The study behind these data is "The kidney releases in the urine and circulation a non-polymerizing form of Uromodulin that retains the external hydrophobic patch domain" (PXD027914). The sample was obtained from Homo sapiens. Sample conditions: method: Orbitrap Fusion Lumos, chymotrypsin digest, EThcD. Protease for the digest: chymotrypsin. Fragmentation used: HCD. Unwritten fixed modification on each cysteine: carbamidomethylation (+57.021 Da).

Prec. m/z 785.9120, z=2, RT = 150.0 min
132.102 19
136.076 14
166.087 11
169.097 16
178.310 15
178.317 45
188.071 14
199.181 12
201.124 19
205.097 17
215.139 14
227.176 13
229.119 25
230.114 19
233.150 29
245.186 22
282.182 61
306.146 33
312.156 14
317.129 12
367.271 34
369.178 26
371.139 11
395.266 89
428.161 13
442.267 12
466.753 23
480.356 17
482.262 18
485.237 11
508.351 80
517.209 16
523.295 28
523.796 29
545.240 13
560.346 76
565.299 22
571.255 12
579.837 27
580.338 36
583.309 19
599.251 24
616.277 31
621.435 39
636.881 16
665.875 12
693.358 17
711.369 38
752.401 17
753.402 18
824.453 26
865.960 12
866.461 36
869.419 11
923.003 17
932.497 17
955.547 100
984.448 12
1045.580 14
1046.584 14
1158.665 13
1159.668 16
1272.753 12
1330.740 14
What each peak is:
ion	m/z
y1	132.102
y2	245.186
y9	955.547
b2	229.119
b5	545.240
b6	616.277
b9	869.419
b10	984.448
y2-H2O	227.176
b6-NH3	599.251
a2	201.124
Leading candidate: VEMNAAPGVDLTQLL
Posterior probability: 99%
Precursor error: +1.4 ppm
Explained intensity: 19%
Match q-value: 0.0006
Observed mass: 1569.809 Da
Order not shown by the fragments: V1-E2, M3-A5, P7-V9, L11-Q13